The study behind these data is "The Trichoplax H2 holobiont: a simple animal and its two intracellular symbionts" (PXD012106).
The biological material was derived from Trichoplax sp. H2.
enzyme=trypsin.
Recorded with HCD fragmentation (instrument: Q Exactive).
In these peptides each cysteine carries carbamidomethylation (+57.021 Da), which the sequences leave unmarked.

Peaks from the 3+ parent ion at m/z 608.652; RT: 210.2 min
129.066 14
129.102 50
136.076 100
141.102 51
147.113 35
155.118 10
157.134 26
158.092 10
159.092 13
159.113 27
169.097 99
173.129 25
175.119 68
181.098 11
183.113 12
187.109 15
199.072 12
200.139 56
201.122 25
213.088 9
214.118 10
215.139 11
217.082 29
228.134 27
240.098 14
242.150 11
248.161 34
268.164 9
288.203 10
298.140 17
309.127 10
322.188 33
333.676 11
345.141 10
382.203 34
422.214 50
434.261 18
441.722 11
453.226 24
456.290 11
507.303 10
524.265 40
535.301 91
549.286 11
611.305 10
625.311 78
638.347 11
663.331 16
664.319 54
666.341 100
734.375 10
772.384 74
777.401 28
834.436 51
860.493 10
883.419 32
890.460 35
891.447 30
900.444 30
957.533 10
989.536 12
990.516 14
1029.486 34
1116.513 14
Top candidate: HGNLLMPAVNIN(+0.98)DSVTK
Chance of being right: 70%
Competing matches: HGNLLMPAVNINDSVTK selected as M+1, probability 15%; something else, probability 15%
The 1 Da shift has two readings: isotope or deamidation.
Protein: Adenosylhomocysteinase (TRIADDRAFT_63278, B3RVD8)
Protein positions: 171-187
Precursor neutral mass: 1822.934 Da
Fragment ions for the first candidate: 129.102 [y1-H2O], 147.113 [y1], 248.161 [y2], 268.164 [internal-PAV], 309.127 [b3], 333.676 [b6++], 382.203 [b7++], 422.214 [b4], 434.261 [y4], 507.303 [a5], 524.265 [b10++], 535.301 [b5], 549.286 [y5], 638.347 [a6], 664.319 [y6], 666.341 [b6], 777.401 [y7], 834.436 [b8], 891.447 [y8], 990.516 [y9]